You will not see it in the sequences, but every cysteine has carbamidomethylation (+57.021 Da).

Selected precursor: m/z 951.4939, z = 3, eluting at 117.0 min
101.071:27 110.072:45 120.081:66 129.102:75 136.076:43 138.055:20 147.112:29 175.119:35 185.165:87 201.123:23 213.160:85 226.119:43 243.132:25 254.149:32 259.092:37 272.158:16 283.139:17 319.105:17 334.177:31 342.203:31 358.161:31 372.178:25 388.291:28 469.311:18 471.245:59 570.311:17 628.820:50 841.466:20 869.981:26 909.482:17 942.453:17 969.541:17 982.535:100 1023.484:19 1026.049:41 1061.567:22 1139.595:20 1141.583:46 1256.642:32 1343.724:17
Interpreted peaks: 101.071 [Imm-Q]; 110.072 [Imm-H]; 120.081 [Imm-F]; 129.102 [y1-H2O]; 147.112 [y1]; 185.165 [a2]; 213.160 [b2]; 226.119 [int. PQ]; 243.132 [int. LE]; 259.092 [int. EE]; 283.139 [int. PQG]; 319.105 [int. CAS]; 342.203 [b3]; 358.161 [int. EEV]; 372.178 [int. LEE]; 388.291 [y3]; 471.245 [b4]; 570.311 [b5]; 841.466 [y15^2]; 869.981 [y16^2]; 969.541 [y8]; 982.535 [y18^2]; 1026.049 [y19^2]; 1061.567 [y20^2]; 1141.583 [y21^2]; 1343.724 [y11]
Call: VLEEVCASPQGPGALFVQSHLEDLKK isolated at M+1
Posterior probability: 90%
Matched intensity: 73%; Bond coverage: 13 of 25; Source protein: RRP12-like protein (RRP12, Q5JTH9); Observed mass: 2851.460 Da (M+1 peak)

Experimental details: The sample originates from Homo sapiens. Experimental condition: strain: primary erythroid progenitor (CFU-E) cells; material: whole cell lysate; clinical group: healthy donor; treatment: unstimulated, growth factor deprived; method: label-free LC-MS/MS, Q Exactive. The protein sample was treated with trypsin for digestion. For these spectra the fragmentation method was HCD.